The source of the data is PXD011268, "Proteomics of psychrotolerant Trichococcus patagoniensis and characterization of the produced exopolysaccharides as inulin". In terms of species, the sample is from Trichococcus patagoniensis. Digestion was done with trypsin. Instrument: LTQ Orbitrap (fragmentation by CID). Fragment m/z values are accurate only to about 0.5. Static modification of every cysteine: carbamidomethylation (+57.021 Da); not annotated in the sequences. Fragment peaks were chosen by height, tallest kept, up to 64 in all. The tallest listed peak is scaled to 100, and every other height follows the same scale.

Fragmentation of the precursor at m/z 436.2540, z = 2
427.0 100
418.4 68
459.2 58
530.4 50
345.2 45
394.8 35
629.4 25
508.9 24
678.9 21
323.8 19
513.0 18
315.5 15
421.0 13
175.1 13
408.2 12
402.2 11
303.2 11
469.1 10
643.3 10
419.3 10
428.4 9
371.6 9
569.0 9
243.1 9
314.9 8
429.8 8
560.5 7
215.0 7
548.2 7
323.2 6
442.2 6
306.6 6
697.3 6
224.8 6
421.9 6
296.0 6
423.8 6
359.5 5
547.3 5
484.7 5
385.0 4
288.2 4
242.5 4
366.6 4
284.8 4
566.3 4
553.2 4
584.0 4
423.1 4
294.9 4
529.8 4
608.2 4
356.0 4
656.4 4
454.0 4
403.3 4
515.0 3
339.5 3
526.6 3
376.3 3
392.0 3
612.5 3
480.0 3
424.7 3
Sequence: EIVANGLR
Confidence in the match: 0.99
Formula: C37H66N12O12
Theoretical neutral mass: 870.4923 Da
Intensity explained: 42%
Cleavages seen: 6 of 7
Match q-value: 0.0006
Measured neutral mass: 870.493 Da
Annotated peaks: 175.1 y1; 243.1 b2; 288.2 y2; 315.5 y6^2+; 345.2 y3; 427.0 parent-H2O^2+; 442.2 y4-NH3; 459.2 y4; 530.4 y5; 566.3 b6-H2O; 629.4 y6; 697.3 b7